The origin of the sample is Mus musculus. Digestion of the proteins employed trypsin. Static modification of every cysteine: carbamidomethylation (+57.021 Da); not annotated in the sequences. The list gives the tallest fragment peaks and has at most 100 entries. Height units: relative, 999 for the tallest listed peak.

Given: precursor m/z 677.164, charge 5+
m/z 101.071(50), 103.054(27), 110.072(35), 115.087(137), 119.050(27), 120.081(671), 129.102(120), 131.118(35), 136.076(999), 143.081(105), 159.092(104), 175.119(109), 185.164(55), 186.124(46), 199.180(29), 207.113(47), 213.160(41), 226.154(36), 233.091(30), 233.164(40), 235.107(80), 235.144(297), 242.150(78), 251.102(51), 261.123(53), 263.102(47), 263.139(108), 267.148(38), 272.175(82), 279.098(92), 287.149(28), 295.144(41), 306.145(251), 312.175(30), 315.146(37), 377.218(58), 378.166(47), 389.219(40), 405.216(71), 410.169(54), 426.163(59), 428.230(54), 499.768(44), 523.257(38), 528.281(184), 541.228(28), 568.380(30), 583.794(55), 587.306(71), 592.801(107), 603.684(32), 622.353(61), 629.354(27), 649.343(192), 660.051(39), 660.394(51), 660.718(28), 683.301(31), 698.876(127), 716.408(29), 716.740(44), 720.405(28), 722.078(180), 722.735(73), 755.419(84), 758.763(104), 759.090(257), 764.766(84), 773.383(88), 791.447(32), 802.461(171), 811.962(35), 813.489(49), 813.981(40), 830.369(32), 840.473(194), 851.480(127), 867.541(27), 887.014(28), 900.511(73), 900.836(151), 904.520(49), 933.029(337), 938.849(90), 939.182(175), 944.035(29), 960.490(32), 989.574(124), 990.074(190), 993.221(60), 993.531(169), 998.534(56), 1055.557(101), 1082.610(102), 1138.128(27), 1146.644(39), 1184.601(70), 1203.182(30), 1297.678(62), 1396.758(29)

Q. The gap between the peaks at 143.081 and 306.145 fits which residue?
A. With a residue mass of 163.063, tyrosine (Y) matches the gap of 163.064.

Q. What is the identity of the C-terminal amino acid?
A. Arginine, written R.

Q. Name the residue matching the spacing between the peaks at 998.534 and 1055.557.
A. With a residue mass of 57.021, glycine (G) matches the gap of 57.023.

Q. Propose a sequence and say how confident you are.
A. AAYVYDFFLQWIGKGLLVLEGPKWFQHR [very strong]

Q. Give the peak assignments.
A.
  136.076 immonium Y
  120.081 immonium F
  933.029 y16²⁺
  235.144 YV-CO internal
  306.145 b3
  840.473 y14²⁺
  649.343 y10²⁺
  990.074 y17²⁺ isotope
  528.281 y8²⁺
  722.078 y18³⁺
  939.182 y23³⁺ isotope
  802.461 y20³⁺
  993.531 b17²⁺
  115.087 a2
  851.480 y21³⁺
  698.876 y11²⁺
  989.574 y17²⁺
  175.119 y1
  263.139 YV internal
  592.801 y9²⁺
  143.081 b2
  159.092 immonium W
  1082.610 y18²⁺
  1055.557 y8
  279.098 YD internal
  938.849 y23³⁺
  773.383 y5
  764.766 y19³⁺
  755.419 y12²⁺
  235.107 AY internal
  242.150 LQ internal
  900.511 y22³⁺
  405.216 b4
  587.306 y4
  1184.601 y9
  1297.678 y10
  622.353 y16³⁺
  426.163 YDF internal
  377.218 a4
  998.534 y7
  185.164 LV-CO internal
  583.794 y9-H2O²⁺
  428.230 LQW internal
  410.169 DFF internal
  251.102 YD-CO internal
  101.071 immonium Q
  904.520 y15²⁺
  263.102 DF internal
  378.166 VYD internal
  207.113 AY-CO internal
  186.124 GK internal
  499.768 y7²⁺
  213.160 LV internal
  295.144 FF internal
  389.219 FLQ internal
  660.051 y17³⁺
  1146.644 y19²⁺
  523.257 DFFL internal
  267.148 FF-CO internal
  315.146 QW internal
  226.154 PK internal
  811.962 y13²⁺
  110.072 immonium H
  830.369 b7
  683.301 b6
  312.175 y2
  1203.182 y20²⁺
  1396.758 y11
  541.228 YVYD internal
  287.149 QW-CO internal
  1138.128 y19-NH3²⁺

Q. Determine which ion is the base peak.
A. m/z 136.076 is immonium Y: the immonium ion of tyrosine.

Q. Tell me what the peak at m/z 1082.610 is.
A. m/z 1082.610: y18²⁺, the last 18 residues (WIGKGLLVLEGPKWFQHR), charge 2+.